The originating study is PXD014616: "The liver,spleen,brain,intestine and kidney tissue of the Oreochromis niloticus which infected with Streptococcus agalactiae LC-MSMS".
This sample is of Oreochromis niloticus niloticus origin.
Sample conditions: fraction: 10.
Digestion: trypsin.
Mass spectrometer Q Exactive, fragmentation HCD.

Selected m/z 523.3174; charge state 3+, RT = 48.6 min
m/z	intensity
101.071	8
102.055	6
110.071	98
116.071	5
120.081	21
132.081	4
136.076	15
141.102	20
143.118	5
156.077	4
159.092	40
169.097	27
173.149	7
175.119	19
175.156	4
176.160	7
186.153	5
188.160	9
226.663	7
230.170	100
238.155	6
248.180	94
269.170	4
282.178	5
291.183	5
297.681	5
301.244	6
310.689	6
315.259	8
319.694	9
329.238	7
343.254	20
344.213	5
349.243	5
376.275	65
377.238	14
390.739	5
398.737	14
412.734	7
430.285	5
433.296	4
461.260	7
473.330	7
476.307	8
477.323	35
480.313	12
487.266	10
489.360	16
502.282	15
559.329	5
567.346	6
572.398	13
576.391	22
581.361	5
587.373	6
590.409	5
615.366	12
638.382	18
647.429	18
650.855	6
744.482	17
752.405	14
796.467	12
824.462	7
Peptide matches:
#1 (tmt)-LHTGWPAVTK(tmt) | 0.99
Chemical formula: C68[13C]8H120N16[15N]2O17
Calculated mass: 1566.9288 Da
Mass error: +1.0 ppm
Intensity explained: 57%
Bond coverage: 9 of 9
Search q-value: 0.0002
Protein's organism: Oreochromis niloticus
Ions assigned:
230.170	intact tag
110.071	immonium H
376.275	y1
159.092	immonium W
477.323	y2
169.097	internal-PA
576.391	y3
343.254	b1
141.102	internal-PA-CO
647.429	y4
638.382	b4
744.482	y5
480.313	b2
796.467	a5
319.694	b4(2+)
315.259	a1
461.260	b6(2+)
412.734	b5(2+)
824.462	b5
310.689	b4-H2O(2+)
581.361	b3
282.178	b3-H2O(2+)
291.183	b3(2+)